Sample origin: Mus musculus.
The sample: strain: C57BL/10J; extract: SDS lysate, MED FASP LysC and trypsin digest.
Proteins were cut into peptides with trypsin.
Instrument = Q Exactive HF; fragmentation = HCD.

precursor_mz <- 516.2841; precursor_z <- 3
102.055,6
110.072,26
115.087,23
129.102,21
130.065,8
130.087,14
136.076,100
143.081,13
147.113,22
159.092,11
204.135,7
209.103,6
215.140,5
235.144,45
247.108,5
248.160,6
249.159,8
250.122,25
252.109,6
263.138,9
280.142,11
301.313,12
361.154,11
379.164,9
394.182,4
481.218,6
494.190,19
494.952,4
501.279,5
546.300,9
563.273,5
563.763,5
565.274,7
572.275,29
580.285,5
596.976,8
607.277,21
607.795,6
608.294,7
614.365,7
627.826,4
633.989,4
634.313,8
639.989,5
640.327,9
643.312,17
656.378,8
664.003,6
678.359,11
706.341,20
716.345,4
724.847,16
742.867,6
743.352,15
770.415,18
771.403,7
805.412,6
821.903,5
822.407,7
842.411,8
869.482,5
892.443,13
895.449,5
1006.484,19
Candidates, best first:
  GIRLSENVIDRM[Oxidation]K (0.90)
Matched intensity: 16% | Protein: MICOS complex subunit Mic19 (Chchd3, Q9CRB9) | Precursor neutral mass: 1545.830 Da
Fragment annotation: {"y1": 147.11, "y1-H2O": 129.10, "b7": 770.42, "y1-NH3": 130.09, "y5": 678.36, "b6": 656.38, "y5-CH4SO": 614.37, "y4": 565.27, "imm(E)": 102.06, "b8": 869.48, "y4-CH4SO": 501.28, "parent-CH4SO+++": 494.95}